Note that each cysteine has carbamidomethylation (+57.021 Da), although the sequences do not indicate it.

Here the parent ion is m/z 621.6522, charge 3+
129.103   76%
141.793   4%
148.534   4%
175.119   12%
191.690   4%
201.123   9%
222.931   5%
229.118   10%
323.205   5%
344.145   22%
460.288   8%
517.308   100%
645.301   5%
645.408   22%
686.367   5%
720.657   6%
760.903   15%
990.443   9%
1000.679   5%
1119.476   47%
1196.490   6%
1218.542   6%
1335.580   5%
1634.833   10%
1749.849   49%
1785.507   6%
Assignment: LDDMPRFDEVKGATLR 0.99
PTMs: none
Elemental formula: C80H131N23O26S
Calculated mass: 1861.9356 Da
Explained intensity: 70%
Backbone bonds with an ion: 9 of 15
From protein: glycine--tRNA ligase (glyS, A0A060HNI3)
Residues: 252-267
Taxon: Nitrososphaera viennensis
Neutral mass: 1861.935 Da
Peak annotations: 517.308 = y5, 1749.849 = y15, 1119.476 = b9, 344.145 = b3, 645.408 = y6, 175.119 = y1, 1634.833 = y14, 229.118 = b2, 990.443 = b8, 201.123 = a2, 460.288 = y4, 1218.542 = b10, 323.205 = y6(2+), 645.301 = internal-PRFDE, 686.367 = y12-17(2+)

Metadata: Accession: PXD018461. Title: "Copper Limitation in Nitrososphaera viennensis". The sample under study is from Nitrososphaera viennensis EN76. Sample conditions: strain: EN76; material: cells; treatment: copper limitation (TETA chelator); time: 13 days; extract: TRIzol protein extract. Cleavage enzyme: trypsin. Source instrument: Q Exactive Plus. Fragments with a clear isotope pattern were recalculated as singly charged ions.